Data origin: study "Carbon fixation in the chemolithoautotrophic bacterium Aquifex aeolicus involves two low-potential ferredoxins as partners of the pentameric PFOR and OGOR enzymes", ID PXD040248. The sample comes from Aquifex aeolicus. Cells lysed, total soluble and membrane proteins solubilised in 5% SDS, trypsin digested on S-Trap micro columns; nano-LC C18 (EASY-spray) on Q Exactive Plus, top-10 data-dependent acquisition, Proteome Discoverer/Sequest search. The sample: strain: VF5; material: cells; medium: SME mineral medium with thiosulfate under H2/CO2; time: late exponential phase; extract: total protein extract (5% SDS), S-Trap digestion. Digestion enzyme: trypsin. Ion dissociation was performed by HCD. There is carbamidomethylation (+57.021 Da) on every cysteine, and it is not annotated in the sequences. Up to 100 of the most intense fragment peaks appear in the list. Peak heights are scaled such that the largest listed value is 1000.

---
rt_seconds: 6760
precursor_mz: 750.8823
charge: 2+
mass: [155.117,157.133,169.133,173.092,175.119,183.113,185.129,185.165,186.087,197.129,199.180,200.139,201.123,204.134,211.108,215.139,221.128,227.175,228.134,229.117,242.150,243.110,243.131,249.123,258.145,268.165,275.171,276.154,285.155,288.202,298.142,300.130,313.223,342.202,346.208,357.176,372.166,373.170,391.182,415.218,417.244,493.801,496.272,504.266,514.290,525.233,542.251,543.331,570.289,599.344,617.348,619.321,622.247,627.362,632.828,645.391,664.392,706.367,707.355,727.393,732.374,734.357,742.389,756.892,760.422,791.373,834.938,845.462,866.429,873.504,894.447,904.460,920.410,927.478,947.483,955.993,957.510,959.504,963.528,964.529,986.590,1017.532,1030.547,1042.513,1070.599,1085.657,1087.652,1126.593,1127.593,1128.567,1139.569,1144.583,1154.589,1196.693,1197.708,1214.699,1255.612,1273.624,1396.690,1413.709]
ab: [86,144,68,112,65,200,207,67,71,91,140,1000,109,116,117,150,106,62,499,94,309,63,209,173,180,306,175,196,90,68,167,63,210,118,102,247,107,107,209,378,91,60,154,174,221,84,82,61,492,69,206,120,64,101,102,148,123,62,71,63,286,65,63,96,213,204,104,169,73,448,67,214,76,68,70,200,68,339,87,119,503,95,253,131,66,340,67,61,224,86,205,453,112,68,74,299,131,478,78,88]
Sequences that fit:
1. NLENANLDLLDEK | high, 99%
Molecular formula: C63H105N17O25 | Mass error: +2.2 ppm | Share of listed intensity explained: 33% | Bond coverage: 10 of 12 | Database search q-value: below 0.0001 | Measured neutral mass: 1499.750 Da
Identified fragments:
mz,ion
200.139,a2
211.108,b2-NH3
228.134,b2
258.145,y2-H2O
276.154,y2
300.130,internal-NAN
342.202,internal-LDL
357.176,b3
373.170,y3-H2O
391.182,y3
504.266,y4
525.233,b5-NH3
542.251,b5
599.344,y5-H2O
617.348,y5
732.374,y6
845.462,y7
959.504,y8
1030.547,y9
1144.583,y10
1255.612,y11-H2O
1273.624,y11